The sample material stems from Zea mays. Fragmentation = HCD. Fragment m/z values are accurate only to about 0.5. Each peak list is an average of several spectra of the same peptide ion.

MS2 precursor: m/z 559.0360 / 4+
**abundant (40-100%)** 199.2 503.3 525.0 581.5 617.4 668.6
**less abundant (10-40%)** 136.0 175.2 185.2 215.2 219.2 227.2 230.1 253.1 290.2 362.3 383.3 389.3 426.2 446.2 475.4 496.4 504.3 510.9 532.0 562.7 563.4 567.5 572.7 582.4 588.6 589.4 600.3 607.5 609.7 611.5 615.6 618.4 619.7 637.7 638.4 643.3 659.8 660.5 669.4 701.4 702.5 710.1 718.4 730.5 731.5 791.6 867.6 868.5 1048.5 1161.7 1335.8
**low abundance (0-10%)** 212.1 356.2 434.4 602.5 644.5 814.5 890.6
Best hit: LLVFDYM(+15.99)PNGSLHSFLHAR - 0.99
Elemental formula: C103H153N27O27S
Order not fixed by the main ion series: V3-D5, Y6-M7, P8-L12, H17-A18
Interpreted peaks: 136.0 -> imm(Y), 175.2 -> y1, 199.2 -> a2, 227.2 -> b2, 383.3 -> y3, 434.4 -> y7^2+, 446.2 -> y12^3+, 496.4 -> y4, 588.6 -> b5, 643.3 -> y5, 668.6 -> y12^2+, 730.5 -> y6, 731.5 -> y6 M+1, 867.6 -> y7, 868.5 -> y7 M+1, 1335.8 -> y12